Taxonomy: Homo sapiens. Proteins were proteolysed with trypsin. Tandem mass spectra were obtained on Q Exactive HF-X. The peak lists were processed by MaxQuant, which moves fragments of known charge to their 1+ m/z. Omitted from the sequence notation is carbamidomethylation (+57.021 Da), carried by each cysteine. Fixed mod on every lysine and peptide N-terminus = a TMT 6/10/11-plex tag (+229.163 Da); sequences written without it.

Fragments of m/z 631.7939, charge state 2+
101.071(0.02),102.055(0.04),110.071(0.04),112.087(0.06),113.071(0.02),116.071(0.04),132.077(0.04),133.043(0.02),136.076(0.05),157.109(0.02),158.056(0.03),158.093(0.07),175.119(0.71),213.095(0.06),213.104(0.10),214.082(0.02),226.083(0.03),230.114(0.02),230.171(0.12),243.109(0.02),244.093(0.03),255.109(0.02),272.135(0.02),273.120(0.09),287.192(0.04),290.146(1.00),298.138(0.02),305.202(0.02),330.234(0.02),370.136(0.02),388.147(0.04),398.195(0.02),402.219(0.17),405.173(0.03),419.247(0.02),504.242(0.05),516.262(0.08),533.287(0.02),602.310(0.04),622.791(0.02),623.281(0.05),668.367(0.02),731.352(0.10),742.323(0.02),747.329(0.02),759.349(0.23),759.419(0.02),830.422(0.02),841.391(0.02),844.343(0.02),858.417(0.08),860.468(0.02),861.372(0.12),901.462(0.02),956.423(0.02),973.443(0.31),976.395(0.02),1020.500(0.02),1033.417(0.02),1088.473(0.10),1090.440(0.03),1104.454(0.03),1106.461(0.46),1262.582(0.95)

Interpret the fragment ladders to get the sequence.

Converting the precursor at m/z 631.7939 (2+) to neutral mass gives 1261.573 Da.

y ladder from the C-terminus, baseline water + proton = 19.018:
y1 175.119: +156.101 = R
y2 290.146: +115.027 = D
y3 405.173: +115.027 = D
y4 504.242: +99.069 = V
y6 747.329: +243.087 = tentatively D + Q, or E + N, or G + W, order unknown
y7 861.372: +114.043 = N
y8 976.395: +115.023 = D
The whole peptide (MH+) lies 286.19 above the last y ion, matching G with the terminal +229.16

Start at 1.007 (a proton) and follow the b series from the N-terminus:
b1 287.192: +286.185 = G with the terminal +229.16
b2 402.219: +115.027 = D
b3 516.262: +114.043 = N
b5 759.349: +243.087 = tentatively D + Q, or E + N, or G + W, order unknown
b6 858.417: +99.068 = V
b7 973.443: +115.026 = D
b8 1088.473: +115.030 = D
Subtract the last b ion from the whole peptide (MH+, less water): 156.10 = R

Sequence with mass gaps: GDN{243.087}VDDR.

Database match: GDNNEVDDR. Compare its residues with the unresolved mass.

243.087 = NE (calculated 243.086)
Total: 1261.574 Da calculated, 1261.573 Da from the precursor.

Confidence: 0.99
Annotated peaks: imm(E) (102.06) | imm(R-NH3) (112.09) | y1-H2O (157.11) | y1-NH3 (158.09) | y1 (175.12) | NE-H2O internal (226.08) | whole tag (230.17) | NE internal (244.09) | y2-H2O (272.14) | y2-NH3 (273.12) | b1 (287.19) | y2 (290.15) | y3-NH3 (388.15) | b2 (402.22) | y3 (405.17) | y4 (504.24) | b3 (516.26) | parent-H2O++ (622.79) | parent-NH3++ (623.28) | a5 (731.35) | b5-NH3 (742.32) | y6 (747.33) | b5 (759.35) | a6 (830.42) | b6-NH3 (841.39) | y7-NH3 (844.34) | b6 (858.42) | y7 (861.37) | b7-NH3 (956.42) | b7 (973.44) | y8 (976.40) | b8 (1088.47) | parent (1262.58)